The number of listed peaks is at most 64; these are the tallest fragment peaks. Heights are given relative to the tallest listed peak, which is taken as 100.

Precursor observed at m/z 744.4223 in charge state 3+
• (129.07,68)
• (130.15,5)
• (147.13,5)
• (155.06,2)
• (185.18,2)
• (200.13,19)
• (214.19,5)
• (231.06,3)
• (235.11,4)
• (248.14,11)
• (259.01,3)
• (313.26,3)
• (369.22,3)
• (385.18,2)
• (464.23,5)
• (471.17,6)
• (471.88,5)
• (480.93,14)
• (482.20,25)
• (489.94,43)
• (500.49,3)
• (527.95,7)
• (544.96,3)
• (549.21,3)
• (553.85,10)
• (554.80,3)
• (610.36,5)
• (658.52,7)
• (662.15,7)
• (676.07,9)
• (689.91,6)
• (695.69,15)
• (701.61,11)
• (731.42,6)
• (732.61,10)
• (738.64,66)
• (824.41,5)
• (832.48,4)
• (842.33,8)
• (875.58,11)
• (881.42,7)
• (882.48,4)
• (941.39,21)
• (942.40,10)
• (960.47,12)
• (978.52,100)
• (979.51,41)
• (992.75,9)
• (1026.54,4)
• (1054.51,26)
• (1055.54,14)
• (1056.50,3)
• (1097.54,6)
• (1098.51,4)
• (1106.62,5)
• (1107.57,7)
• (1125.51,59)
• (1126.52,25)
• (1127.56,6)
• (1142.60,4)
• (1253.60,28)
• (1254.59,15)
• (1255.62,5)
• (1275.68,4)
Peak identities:
| m/z | ion |
|---|---|
| 129.07 | y(1)-H2O+ |
| 147.13 | y(1)+ |
| 248.14 | y(2)+ |
| 259.01 | b(2)+ |
| 385.18 | y(3)+ |
| 471.17 | b(8)++ |
| 482.20 | y(4)+ |
| 489.94 | y(9)++ |
| 553.85 | y(10)++ |
| 610.36 | y(5)+ |
| 676.07 | b(12)++ |
| 701.61 | y(19)+++ |
| 738.64 | precursor-H2O+++ |
| 824.41 | y(7)+ |
| 842.33 | b(7)+ |
| 875.58 | b(16)++ |
| 881.42 | y(8)+ |
| 882.48 | y(8)+ isotope |
| 941.39 | b(8)+ |
| 942.40 | b(8)+ isotope |
| 960.47 | y(9)-H2O+ |
| 978.52 | y(9)+ |
| 979.51 | y(9)+ isotope |
| 992.75 | b(18)++ |
| 1026.54 | a(9)+ |
| 1054.51 | b(9)+ |
| 1055.54 | b(9)+ isotope |
| 1106.62 | y(10)+ |
| 1107.57 | b(10)-H2O+ |
| 1125.51 | b(10)+ |
| 1126.52 | b(10)+ isotope |
| 1253.60 | b(11)+ |
| 1254.59 | b(11)+ isotope |
Putative IDs:
  EEIERGQVLAKPGTIKPHTK | 0.99
Modified residues: none | Elemental formula: C98H167N29O30 | Measured neutral mass: 2230.245 Da

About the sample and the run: The protein sample was treated with trypsin for digestion. Instrument: Orbitrap Fusion; fragmentation: HCD. Fragment masses are of low resolution, good to about 0.5 m/z.